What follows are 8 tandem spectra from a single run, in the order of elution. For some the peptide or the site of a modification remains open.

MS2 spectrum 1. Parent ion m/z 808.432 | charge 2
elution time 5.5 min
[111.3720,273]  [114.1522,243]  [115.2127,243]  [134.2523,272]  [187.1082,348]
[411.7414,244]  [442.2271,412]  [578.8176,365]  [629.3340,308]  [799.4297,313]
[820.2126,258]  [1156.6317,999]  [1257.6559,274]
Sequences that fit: {"SVATTPDEKREAIAK": "60%"}
Marked peaks: 187.1082: b(2) | 442.2271: b(5)-18 | 578.8176: y(10)^2 | 629.3340: y(11)^2 | 799.4297: p-18^2 | 1156.6317: y(10) | 1257.6559: y(11)

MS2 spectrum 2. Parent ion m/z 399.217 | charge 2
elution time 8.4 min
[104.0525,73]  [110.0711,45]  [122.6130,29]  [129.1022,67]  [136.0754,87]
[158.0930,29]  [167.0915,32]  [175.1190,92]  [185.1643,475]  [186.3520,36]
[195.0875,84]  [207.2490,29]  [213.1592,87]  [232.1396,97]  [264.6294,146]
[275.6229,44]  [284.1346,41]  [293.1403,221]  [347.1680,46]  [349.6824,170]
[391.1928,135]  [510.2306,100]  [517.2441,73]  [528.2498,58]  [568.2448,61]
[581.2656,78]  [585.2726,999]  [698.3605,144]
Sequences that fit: no reliable match

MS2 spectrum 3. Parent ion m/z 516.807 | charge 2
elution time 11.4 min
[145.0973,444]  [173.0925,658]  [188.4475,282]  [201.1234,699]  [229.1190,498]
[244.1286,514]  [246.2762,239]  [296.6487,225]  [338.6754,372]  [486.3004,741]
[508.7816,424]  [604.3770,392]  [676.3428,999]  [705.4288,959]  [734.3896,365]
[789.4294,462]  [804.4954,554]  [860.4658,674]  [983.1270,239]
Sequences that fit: {"DLVTTSIRK": "85%"}
Matched intensity: 39%
Stretches of unproven order: D1-L2, T5-K9
Marked peaks: 201.1234: a(2) | 229.1190: b(2) | 486.3004: y(4)-17 | 604.3770: y(5) | 705.4288: y(6) | 804.4954: y(7)

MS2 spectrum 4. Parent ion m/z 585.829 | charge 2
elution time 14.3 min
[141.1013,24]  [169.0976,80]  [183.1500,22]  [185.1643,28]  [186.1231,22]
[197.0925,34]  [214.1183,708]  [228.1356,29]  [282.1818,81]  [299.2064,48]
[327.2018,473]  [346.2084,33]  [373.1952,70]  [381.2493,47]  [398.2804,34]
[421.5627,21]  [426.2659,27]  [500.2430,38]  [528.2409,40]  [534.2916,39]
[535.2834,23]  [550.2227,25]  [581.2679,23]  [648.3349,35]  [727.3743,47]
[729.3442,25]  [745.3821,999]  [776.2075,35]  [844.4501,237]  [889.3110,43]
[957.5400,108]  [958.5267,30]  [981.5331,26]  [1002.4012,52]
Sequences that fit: no reliable match

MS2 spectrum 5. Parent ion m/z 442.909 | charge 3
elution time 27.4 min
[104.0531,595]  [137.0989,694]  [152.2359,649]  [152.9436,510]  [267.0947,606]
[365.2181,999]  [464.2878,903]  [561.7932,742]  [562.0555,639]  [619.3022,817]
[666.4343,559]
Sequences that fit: {"KPTYEMLVAFK": "75%"}
Marked peaks: 104.0531: imm. M | 365.2181: y(3) | 464.2878: y(4) | 619.3022: b(5)

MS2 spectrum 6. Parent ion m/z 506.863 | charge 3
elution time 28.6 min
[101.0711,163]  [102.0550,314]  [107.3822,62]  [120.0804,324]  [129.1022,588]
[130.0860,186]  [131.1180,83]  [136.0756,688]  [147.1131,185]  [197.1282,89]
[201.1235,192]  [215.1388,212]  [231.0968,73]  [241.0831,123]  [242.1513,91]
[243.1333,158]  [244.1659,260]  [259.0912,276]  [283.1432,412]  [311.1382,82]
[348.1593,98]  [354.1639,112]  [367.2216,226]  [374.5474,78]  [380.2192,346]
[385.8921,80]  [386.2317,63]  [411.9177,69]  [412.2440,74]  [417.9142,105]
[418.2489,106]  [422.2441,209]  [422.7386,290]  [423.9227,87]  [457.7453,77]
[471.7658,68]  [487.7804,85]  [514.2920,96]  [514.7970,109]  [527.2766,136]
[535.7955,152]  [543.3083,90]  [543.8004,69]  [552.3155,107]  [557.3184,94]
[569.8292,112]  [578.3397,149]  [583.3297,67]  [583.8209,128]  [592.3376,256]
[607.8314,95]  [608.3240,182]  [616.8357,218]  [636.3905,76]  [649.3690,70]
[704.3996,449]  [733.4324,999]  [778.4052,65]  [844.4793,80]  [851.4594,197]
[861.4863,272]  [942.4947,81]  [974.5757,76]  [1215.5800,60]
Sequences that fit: no confident match

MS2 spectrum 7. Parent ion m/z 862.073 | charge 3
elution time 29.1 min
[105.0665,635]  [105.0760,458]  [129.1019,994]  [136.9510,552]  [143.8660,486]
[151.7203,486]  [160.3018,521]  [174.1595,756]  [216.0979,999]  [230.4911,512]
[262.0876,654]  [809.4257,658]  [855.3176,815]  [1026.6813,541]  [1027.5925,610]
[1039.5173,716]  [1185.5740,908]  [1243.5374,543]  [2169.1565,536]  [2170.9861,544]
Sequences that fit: no confident match

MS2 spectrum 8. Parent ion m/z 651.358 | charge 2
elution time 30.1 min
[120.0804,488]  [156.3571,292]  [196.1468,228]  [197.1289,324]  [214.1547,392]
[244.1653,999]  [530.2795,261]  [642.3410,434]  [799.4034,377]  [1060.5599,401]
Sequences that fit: {"QIDFEIAQIPK": "60%"}
Marked peaks: 120.0804: imm. F | 214.1547: a(2) | 244.1653: y(2) | 642.3410: p-18^2 | 799.4034: b(7)-18 | 1060.5599: y(9)

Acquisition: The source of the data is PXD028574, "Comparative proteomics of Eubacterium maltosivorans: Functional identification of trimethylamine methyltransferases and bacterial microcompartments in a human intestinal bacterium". The analysed material came from Eubacterium maltosivorans. Sample conditions: material: cells; medium: basal medium with 2.5 g/L peptone and 2.5 g/L yeast extract; time: late exponential phase. The digest was prepared with trypsin. Fragmentation: HCD; instrument: Orbitrap Exploris 480.